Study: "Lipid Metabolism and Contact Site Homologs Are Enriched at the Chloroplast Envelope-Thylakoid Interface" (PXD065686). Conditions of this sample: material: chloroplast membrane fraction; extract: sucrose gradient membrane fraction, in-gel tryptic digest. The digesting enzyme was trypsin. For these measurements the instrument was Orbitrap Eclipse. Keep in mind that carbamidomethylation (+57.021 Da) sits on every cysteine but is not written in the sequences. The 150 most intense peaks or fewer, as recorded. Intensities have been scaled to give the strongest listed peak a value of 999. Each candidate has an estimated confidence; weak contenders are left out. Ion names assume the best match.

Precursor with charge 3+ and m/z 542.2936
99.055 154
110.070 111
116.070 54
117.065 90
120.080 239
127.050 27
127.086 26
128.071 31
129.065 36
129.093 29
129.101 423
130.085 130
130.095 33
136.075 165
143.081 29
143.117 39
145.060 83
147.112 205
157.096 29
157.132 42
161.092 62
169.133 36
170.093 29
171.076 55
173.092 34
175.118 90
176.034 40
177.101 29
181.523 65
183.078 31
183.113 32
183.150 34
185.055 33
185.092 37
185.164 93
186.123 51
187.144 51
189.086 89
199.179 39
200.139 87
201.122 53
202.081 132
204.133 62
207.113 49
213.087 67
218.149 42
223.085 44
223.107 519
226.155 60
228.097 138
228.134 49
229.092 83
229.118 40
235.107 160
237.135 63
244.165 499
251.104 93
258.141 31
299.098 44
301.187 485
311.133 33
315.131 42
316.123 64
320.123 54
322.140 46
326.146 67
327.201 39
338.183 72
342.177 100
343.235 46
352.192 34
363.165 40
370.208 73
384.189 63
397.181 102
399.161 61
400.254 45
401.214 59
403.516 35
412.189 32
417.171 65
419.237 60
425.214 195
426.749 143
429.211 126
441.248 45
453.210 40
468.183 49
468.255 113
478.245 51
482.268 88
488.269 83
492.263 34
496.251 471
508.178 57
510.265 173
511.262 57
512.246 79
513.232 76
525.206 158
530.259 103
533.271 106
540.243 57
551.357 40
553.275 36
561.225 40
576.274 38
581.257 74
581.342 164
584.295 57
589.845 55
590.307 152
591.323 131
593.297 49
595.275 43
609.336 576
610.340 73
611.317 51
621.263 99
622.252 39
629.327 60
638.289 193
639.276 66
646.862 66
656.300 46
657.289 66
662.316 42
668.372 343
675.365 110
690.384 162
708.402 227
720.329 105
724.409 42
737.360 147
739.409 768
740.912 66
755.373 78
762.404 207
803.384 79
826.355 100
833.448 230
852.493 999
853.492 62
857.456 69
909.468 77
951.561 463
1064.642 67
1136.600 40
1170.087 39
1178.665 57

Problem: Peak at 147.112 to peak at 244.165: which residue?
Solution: Subtraction gives 97.053, which matches the residue mass of proline (P) (97.053).

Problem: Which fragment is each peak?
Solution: 147.11 y1, 244.17 y2, 343.24 y3, 581.34 y5, 668.37 y6, 739.41 y7, 370.21 y7²⁺, 852.49 y8, 426.75 y8²⁺, 951.56 y9, 1064.64 y10, 589.85 y11²⁺, 646.86 y12²⁺, 690.38 y13²⁺, 740.91 y14²⁺, 145.06 b2, 561.23 b6, 129.10 y1-H2O, 130.09 y1-NH3, 226.16 y2-H2O, 127.05 b2-H2O, 228.10 b3-H2O, 315.13 b4-H2O, 656.30 b7-H2O, 657.29 b7-NH3, 755.37 b8-H2O, 117.07 a2, 316.12 int. SNN, 326.15 int. STH, 327.20 int. NLV, 338.18 int. THV, 342.18 int. NNL, 397.18 int. ASTH, 417.17 int. TSNN, 425.21 int. STHV, 429.21 int. SNNL, 441.25 int. NNLV, 110.07 immonium H, 853.49 y8 13C

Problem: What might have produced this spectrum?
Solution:
1) GSTSNNLVIASTHVPK (prob. 99%)